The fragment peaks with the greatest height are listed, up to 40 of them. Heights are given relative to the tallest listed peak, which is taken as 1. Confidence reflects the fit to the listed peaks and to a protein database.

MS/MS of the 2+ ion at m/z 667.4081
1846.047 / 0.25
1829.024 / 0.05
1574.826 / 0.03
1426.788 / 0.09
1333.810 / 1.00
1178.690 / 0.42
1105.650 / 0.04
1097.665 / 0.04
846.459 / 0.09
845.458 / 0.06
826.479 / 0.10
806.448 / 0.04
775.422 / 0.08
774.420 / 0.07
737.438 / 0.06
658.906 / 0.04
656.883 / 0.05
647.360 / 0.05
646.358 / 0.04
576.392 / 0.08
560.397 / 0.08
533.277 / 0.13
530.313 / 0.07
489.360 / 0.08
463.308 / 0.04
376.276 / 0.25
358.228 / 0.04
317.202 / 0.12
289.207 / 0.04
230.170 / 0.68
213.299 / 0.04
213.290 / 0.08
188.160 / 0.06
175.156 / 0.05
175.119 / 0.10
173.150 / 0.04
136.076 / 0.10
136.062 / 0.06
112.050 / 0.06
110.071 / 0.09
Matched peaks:
m/z 376.28: y1 +K(+229.16)
m/z 489.36: y2 +I
m/z 560.40: y3 +A
m/z 317.20: b1 +(+229.16)-S
m/z 533.28: b3 +SE
m/z 646.36: b4 +L
m/z 774.42: b5 +Q
m/z 845.46: b6 +A
m/z 289.21: a1
m/z 1333.81: parent
m/z 230.17: cleaved tag
Peptide candidates:
* (+229.16)-SSELQAIK(+229.16) - 99%
Mods: a TMT 6/10/11-plex tag on the N-terminus and a TMT 6/10/11-plex tag on K8 | Chemical formula: C53[13C]8H106N12[15N]2O18 | Calculated monoisotopic mass: 1332.8019 Da | Precursor mass error: -0.2 ppm | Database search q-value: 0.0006 | Source protein: RNA-binding protein Raly (RALY, Q9UKM9) | Location: 184-191 | Residues whose order the peaks leave open: S2-E3

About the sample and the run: Sample origin: Homo sapiens. Conditions of this sample: material: esophageal biopsy; multiplexed: Barrett's esophagus, paired adjacent normal and non-Barrett's control biopsies. Proteolysis was carried out with trypsin. Acquired on Q Exactive HF-X. Processing: isotope clusters collapsed and converted to charge 1; other peaks left as measured.